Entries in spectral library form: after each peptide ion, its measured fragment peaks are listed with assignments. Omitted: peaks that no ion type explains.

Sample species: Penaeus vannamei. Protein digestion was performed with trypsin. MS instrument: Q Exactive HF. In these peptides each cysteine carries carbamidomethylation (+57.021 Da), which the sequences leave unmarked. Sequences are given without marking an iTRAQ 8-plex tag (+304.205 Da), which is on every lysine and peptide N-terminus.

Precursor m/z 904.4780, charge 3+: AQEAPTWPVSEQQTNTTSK
159.091 | 64 W immonium
376.245 | 24 b1
451.314 | 58 y1
504.307 | 18 b2
538.349 | 39 y2
605.353 | 68 a3
633.349 | 43 b3
639.398 | 30 y3
704.386 | 100 b4
740.453 | 18 y4
854.489 | 28 y5
884.479 | 32 b6-H2O
902.486 | 44 b6
955.535 | 34 y6
1060.569 | 26 a7
1088.566 | 56 b7
1284.691 | 18 b9
Match confidence: 99%

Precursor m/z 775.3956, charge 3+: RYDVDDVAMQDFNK
104.053 | 11 M immonium
136.076 | 30 Y immonium
370.210 | 13 b3^2
451.314 | 45 y1
477.252 | 16 b5^2
534.765 | 100 b6^2
565.359 | 16 y2
579.304 | 14 y7^2
584.299 | 37 b7^2
619.817 | 43 b8^2
712.426 | 16 y3
827.451 | 15 y4
1068.521 | 21 b6
Match confidence: 99%